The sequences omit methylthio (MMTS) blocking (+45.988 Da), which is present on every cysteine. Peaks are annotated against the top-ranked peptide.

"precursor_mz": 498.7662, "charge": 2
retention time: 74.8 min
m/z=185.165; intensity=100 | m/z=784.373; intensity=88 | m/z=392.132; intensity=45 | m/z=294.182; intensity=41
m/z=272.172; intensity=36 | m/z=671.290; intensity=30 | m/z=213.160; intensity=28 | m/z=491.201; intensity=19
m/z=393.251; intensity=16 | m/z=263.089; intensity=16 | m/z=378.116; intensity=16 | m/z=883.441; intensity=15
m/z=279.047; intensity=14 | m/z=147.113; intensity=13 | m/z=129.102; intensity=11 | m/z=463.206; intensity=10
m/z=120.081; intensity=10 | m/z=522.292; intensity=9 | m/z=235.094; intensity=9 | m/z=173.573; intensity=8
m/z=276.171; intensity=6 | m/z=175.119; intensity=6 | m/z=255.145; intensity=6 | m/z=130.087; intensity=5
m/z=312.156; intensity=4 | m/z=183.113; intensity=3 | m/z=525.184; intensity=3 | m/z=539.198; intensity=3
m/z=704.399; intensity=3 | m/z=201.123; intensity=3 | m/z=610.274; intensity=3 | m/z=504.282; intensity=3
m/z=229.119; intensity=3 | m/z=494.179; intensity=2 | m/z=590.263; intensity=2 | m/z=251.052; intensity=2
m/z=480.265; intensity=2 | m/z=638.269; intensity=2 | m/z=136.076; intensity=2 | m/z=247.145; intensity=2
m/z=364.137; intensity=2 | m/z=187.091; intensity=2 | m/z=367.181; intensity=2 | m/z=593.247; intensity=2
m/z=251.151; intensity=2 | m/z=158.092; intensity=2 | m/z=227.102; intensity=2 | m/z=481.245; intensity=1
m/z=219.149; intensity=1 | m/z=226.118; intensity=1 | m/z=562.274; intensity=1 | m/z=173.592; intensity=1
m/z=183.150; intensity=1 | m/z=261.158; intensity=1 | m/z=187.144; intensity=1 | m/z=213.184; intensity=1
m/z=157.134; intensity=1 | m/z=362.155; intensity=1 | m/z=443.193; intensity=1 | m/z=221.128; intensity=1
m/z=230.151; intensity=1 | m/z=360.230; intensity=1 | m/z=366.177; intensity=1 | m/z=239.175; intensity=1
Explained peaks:
185.165 → a2+
784.373 → y6+
392.132 → LCE internal
294.182 → y2+
671.290 → y5+
213.160 → b2+
491.201 → VLCE internal
393.251 → y3+
263.089 → LC internal
378.116 → CEV internal
883.441 → y7+
279.047 → CE internal
147.113 → y1+
129.102 → y1-H2O+
120.081 → imm F
522.292 → y4+
235.094 → LC-CO internal
276.171 → y2-H2O+
130.087 → y1-NH3+
525.184 → CEVF internal
201.123 → EV-CO internal
504.282 → y4-H2O+
229.119 → EV internal
251.052 → CE-CO internal
247.145 → VF internal
219.149 → VF-CO internal
362.155 → VLC internal
Best candidate: LVLCEVFK
Assignment confidence: 0.99
Calculated mass: 995.5184 Da; Error: -0.6 ppm; Share of listed intensity explained: 80%; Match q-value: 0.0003; Order not fixed by the main ion series: none

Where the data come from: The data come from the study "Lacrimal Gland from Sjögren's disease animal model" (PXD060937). The sample was sourced from Mus musculus. Experimental condition: material: lacrimal gland; strain: BALB/c; health: healthy control; time: 38 weeks of age; extract: urea lysate, S-Trap tryptic digest. The digestion used trypsin. Peptides were fragmented with HCD and the spectra were recorded on Orbitrap Fusion ETD.